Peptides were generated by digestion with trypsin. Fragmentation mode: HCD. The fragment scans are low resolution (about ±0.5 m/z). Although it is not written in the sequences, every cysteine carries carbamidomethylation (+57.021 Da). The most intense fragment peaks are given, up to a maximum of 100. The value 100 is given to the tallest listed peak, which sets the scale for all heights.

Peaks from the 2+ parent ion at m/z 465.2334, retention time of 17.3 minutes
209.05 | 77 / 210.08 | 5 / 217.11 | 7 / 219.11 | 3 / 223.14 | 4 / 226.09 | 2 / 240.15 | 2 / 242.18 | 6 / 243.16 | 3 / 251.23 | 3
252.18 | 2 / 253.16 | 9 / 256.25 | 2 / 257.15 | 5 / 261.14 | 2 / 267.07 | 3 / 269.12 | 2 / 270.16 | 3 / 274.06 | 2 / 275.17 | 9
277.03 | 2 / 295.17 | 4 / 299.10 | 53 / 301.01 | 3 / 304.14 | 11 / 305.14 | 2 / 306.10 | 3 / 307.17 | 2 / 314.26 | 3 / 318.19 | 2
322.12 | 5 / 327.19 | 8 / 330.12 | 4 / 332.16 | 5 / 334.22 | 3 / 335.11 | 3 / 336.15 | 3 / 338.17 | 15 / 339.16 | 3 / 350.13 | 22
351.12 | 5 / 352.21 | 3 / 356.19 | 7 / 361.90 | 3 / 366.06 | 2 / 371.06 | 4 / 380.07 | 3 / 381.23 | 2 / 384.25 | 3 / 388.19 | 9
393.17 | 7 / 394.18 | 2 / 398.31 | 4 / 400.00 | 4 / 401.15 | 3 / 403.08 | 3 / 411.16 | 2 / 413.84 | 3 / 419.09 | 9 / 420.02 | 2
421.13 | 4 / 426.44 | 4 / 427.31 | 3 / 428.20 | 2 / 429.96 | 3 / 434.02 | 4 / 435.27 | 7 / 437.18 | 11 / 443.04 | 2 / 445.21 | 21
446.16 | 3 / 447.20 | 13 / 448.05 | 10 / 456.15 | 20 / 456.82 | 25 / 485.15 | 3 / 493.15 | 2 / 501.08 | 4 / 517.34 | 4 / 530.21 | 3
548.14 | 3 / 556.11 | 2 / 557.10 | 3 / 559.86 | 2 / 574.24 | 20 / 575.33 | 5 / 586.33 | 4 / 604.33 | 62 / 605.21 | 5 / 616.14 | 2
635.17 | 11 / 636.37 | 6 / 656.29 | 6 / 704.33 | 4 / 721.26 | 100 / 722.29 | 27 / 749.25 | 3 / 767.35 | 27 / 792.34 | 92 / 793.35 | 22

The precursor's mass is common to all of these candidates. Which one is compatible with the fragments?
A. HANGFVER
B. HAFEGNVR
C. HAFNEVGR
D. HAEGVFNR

Answer: B
Matched b and y ions: 7 for A, 12 for B, 6 for C and 4 for D.

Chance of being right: 99%
Interpreted peaks:
209.05  b2
257.15  y2-NH3
274.06  y2
338.17  b3-H2O
356.19  b3
388.19  y3
445.21  y4
446.16  y4 13C
456.15  p-H2O++
485.15  b4
574.24  y5
575.33  y5 13C
656.29  b6
704.33  y6-NH3
721.26  y6
722.29  y6 13C
792.34  y7
793.35  y7 13C